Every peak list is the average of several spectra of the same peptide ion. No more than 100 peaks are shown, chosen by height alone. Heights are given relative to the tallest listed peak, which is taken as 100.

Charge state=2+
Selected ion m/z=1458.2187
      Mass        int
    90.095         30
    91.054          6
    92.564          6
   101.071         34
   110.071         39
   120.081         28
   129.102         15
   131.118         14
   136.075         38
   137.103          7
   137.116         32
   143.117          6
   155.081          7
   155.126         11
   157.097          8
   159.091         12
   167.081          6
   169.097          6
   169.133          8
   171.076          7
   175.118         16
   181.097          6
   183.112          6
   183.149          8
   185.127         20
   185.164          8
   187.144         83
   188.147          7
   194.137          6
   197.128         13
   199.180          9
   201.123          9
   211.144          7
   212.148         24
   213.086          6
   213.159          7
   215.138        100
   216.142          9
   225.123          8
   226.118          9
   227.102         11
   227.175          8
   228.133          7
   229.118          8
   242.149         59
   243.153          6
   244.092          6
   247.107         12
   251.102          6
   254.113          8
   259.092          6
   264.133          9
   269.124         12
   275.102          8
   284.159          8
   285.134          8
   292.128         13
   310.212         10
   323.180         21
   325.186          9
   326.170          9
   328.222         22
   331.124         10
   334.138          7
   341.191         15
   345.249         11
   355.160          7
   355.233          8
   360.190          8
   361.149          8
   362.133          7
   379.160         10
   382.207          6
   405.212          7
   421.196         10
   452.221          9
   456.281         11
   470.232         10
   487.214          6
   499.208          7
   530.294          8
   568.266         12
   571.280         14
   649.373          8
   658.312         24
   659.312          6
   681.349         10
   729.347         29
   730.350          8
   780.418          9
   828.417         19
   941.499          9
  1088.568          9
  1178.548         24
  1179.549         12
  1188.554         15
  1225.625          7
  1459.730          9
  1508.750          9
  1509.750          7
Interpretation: TLLQYSPSSTNSQPWHFIVASTEEGK[Label:13C(6)15N(2)] - 99%
PTMs: a heavy SILAC label on K26; Formula: C124[13C]6H195N31[15N]2O43; Bond coverage: 15 of 25; Species: Escherichia coli; Order not shown by the fragments: T1-L2, Y5-Q13, P14-W15
Assigned peaks: y1 155.126; y2 212.148; y3 341.191; y4 470.232; y5 571.280; y6 658.312; y7 729.347; y8 828.417; y9 941.499; y10 1088.568; y11 1225.625; y13 1508.750; b2 215.138; b3 328.222; b4 456.281; y1-18 137.116; y2-18 194.137; y3-18 323.180; y4-18 452.221; b2-18 197.128; b3-18 310.212; a2 187.144; int(IV-28) 185.164; int(LL-28) 199.180; int(IV) 213.159; int(QP) 226.118; int(LL) 227.175; int(LQ) 242.149; int(YS) 251.102; int(EE) 259.092; int(QY-28) 264.133; int(HF) 285.134; int(QY) 292.128; int(LLQ) 355.233; int(QYS-18) 361.149; int(QYS) 379.160; int(LQY) 405.212; int(PWH) 421.196; int(PSSTN) 487.214; int(PWHF) 568.266; int(PWHFI) 681.349; int(PWHFIV) 780.418; immonium Q 101.071; immonium H 110.071; immonium F 120.081; immonium Y 136.075; immonium W 159.091; a2+i 188.147; b2+i 216.142; int(LQ)+i 243.153; y6+i 659.312; y7+i 730.350; y13+i 1509.750

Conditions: The sample comes from Escherichia coli. The data were collected using HCD fragmentation.